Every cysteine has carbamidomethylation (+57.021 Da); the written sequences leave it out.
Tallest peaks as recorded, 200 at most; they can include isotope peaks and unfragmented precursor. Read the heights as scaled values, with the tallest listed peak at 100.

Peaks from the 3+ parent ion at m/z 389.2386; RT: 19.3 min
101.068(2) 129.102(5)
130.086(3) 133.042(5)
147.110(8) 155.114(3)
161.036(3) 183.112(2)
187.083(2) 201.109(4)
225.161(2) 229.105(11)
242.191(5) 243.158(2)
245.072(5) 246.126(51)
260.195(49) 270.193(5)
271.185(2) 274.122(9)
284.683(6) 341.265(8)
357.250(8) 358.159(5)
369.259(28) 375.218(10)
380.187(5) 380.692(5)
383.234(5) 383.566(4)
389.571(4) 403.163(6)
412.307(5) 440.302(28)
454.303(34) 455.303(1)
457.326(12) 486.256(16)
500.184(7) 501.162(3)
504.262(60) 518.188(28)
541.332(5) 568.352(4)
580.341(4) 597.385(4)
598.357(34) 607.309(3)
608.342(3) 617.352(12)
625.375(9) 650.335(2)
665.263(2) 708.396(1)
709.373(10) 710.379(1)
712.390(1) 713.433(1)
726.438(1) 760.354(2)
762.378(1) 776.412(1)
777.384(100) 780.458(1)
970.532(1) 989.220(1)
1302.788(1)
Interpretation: RLVAQGSPPLK
Match probability: 0.99
Modified residues: none; Calculated mass: 1164.6979 Da; Explained intensity: 42%; Precursor neutral mass: 1164.694 Da; Residues whose order the peaks leave open: R1-L2
Peak identities:
imm. Q	101.068
y1-H2O	129.102
y1-NH3	130.086
y1	147.110
a2	242.191
y2	260.195
b2	270.193
b5 2+	284.683
a3	341.265
y3	357.250
b3	369.259
precursor-H2O 3+	383.234
precursor-H2O 3+ iso1	383.566
a4	412.307
b4	440.302
y4	454.303
y4 iso1	455.303
y5	541.332
b5	568.352
y6-H2O	580.341
a6	597.385
y6	598.357
b6-NH3	608.342
b6	625.375
y7-H2O	708.396
y7-NH3	709.373
y7-NH3 iso1	710.379
b7	712.390

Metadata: Proteins were subjected to digestion with trypsin.